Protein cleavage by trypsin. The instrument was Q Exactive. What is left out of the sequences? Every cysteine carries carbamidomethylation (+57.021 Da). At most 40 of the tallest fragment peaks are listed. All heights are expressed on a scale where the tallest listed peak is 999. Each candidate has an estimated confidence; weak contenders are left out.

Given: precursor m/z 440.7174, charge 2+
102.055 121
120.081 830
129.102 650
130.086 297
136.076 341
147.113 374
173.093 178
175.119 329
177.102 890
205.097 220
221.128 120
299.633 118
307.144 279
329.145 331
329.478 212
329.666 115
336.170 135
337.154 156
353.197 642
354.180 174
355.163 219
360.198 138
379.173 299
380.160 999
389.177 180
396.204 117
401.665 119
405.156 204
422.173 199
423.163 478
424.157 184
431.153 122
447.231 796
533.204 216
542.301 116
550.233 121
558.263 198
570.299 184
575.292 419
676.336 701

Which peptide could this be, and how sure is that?
GFTQSNAR - 0.98

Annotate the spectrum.
- a2, 177.10
- Imm-F, 120.08
- y4, 447.23
- y6, 676.34
- y5, 575.29
- y1, 175.12
- b2, 205.10
- y5-17, 558.26
- y3, 360.20
- y6-18(2+), 329.67